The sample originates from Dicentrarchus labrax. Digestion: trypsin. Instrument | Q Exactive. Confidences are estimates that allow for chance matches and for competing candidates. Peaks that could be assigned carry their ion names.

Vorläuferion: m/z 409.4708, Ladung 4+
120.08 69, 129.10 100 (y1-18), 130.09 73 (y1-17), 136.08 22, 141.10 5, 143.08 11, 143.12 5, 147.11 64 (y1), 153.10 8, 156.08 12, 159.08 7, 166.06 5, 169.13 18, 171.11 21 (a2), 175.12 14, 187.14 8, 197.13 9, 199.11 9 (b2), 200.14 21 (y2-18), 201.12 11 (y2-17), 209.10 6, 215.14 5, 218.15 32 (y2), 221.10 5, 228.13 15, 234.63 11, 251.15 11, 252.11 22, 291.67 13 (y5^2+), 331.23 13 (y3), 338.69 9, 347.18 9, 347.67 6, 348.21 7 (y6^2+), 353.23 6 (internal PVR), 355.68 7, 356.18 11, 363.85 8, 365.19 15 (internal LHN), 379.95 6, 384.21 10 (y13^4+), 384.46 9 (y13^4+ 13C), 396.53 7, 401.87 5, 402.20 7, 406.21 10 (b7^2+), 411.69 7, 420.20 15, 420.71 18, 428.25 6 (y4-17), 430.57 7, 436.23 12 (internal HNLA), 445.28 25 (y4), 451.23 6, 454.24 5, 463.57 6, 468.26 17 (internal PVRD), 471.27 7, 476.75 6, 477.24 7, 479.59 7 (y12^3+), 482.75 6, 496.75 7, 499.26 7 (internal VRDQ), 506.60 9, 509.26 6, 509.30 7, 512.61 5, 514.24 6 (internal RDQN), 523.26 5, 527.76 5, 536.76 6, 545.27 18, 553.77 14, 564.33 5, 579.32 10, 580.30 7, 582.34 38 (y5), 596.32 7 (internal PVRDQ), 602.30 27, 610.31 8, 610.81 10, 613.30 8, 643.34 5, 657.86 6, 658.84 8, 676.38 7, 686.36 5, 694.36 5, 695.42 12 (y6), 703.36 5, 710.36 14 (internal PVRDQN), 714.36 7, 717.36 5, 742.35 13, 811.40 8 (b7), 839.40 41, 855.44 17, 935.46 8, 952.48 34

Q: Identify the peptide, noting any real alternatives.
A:
1. TPVRDQNELHNLAK [0.99]